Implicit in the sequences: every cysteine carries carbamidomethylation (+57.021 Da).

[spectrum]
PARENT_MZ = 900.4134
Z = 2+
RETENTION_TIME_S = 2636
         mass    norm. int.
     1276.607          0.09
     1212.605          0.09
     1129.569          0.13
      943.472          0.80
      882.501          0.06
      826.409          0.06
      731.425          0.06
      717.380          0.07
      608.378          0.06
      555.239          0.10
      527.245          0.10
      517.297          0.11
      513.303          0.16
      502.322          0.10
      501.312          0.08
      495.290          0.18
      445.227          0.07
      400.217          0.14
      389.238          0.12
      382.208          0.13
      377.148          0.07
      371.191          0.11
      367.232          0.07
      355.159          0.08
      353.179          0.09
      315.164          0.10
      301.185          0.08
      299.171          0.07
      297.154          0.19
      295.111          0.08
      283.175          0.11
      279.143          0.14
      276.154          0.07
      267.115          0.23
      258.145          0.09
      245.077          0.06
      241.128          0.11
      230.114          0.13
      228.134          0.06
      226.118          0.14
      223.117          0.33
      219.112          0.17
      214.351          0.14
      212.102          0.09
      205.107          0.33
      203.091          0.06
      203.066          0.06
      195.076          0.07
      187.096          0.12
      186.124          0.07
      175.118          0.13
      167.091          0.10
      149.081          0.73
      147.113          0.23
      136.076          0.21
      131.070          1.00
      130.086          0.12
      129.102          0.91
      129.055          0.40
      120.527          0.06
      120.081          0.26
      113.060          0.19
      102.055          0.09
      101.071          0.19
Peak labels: 147.11 (y1 +K) | 276.15 (y2 +E) | 389.24 (y3 +L) | 717.38 (y6 +QAE) | 943.47 (y8 +PE) | 1129.57 (y10 +SV) | 1276.61 (y11 +M(ox)) | 295.11 (b2 +YM) | 129.10 (y1-H2O) | 130.09 (y1-NH3) | 258.15 (y2-H2O) | 1212.61 (y11-CH4SO) | 267.12 (a2) | 355.16 (int PEQ) | 377.15 (int TQM(ox)) | 555.24 (int PEQAE) | 101.07 (imm. Q) | 102.06 (imm. E) | 136.08 (imm. Y)
Peptide candidates:
1. YMTQM(ox)SVPEQAELEK (99%)
Precursor mass error: +0.3 ppm; Intensity explained: 35%; Backbone bonds with an ion: 8 of 14; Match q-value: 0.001; Taxon: Mus musculus

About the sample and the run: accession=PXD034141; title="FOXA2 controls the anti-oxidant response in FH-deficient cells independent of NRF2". The sample is from Mus musculus. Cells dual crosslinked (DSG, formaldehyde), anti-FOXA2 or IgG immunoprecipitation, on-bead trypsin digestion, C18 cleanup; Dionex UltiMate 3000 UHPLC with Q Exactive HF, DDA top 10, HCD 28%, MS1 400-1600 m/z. The sample: strain: Fh1-/- clone 1 cell line; material: cells; genotype: Fh1 knockout; time: 48 hours culture; extract: RIME immunoprecipitation, on-bead tryptic digest. Proteolysis: trypsin. Fragmentation by HCD; spectra measured on Q Exactive HF.